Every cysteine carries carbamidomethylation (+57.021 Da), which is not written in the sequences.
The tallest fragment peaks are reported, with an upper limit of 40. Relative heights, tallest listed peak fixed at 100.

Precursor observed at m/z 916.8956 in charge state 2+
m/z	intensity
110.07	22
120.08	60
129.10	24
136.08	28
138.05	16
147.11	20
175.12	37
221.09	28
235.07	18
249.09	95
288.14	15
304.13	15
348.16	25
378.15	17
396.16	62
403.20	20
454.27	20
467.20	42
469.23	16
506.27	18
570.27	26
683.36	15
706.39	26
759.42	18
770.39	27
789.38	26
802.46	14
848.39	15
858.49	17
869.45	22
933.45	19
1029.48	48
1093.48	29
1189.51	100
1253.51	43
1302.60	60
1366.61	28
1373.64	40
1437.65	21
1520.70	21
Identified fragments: 175.12 -> y1 +R; 469.23 -> y3 +FM(ox); 570.27 -> y4 +T; 683.36 -> y5 +L; 770.39 -> y6 +S; 933.45 -> y7 +Y; 1093.48 -> y8 +C; 1253.51 -> y9 +C; 1366.61 -> y10 +L; 1437.65 -> y11 +A; 249.09 -> b2 +M(ox)T; 396.16 -> b3 +F; 467.20 -> b4 +A; 506.27 -> y4-CH4SO; 706.39 -> y6-CH4SO; 869.45 -> y7-CH4SO; 1029.48 -> y8-CH4SO; 1189.51 -> y9-CH4SO; 1302.60 -> y10-CH4SO; 1373.64 -> y11-CH4SO; 1520.70 -> y12-CH4SO; 378.15 -> b3-H2O; 403.20 -> b4-CH4SO; 221.09 -> a2; 120.08 -> imm(F); 136.08 -> imm(Y)
Leading candidate: M(ox)TFALCCYSLTFM(ox)R
Confidence: 99%
Chemical formula: C79H121N19O23S4
Theoretical neutral mass: 1831.7766 Da
Error: +0.0 ppm
Share of listed intensity explained: 78%
Cleavages seen: 11 of 13
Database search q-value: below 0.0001
From protein: Mitochondrial pyruvate carrier 1 (Mpc1, P63030)

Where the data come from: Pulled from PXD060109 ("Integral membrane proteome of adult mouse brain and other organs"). The sample was obtained from Mus musculus. The sample: genotype: wild type; material: kidney; extract: integral membrane fraction (carbonate-extracted); time: adult. Enzyme used for proteolysis: trypsin.